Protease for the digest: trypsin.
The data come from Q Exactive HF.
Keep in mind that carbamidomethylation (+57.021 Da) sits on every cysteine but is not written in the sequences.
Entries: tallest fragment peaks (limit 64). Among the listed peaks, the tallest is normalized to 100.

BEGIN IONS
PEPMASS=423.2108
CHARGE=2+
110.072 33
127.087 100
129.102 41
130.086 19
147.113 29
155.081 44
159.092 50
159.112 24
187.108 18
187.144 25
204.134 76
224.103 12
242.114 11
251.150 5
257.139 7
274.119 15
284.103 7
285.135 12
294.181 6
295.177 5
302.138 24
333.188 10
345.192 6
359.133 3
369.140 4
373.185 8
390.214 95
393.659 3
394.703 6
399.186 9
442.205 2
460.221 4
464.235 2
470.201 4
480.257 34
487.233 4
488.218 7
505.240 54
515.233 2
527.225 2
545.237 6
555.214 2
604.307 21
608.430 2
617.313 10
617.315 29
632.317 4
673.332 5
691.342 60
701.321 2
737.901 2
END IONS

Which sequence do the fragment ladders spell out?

A precursor at m/z 423.2108 with charge 2+ means a neutral mass of 844.407 Da.

y ions, from the C-terminus, starting at water plus a proton (19.018):
y1 147.113: +128.095 = K
y2 204.134: +57.021 = G
y3 390.214: +186.080 = W
y4 505.240: +115.026 = D
y5 604.307: +99.067 = V
y6 691.342: +87.035 = S
Delta (MH+ - last y): 154.07 = maybe G + P; order not shown

b ions: N-terminus first, starting mass one proton (1.007):
b2 155.081: +154.074 = maybe G + P; order not shown
b3 242.114: +87.033 = S

The steps fix [154.074]SVDWGK, where a mass stands for residues that they leave open.

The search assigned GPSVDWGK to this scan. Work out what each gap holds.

The gap of 154.074 is GP, calculated 154.074.
Total: 844.408 Da calculated, 844.407 Da from the precursor.

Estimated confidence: 99%
Peak labels: a2 = 127.09; y3 = 390.21; y2 = 204.13; y6 = 691.34; y4 = 505.24; imm(W) = 159.09; b2 = 155.08; y1-18 = 129.10; y1 = 147.11; y5 = 604.31; y1-17 = 130.09; y2-17 = 187.11; b3-18 = 224.10; b3 = 242.11; int PSVD = 399.19; y3-17 = 373.19; y4-17 = 488.22; y7^2+ = 394.70; y6-18 = 673.33; y4-18 = 487.23; int DWG = 359.13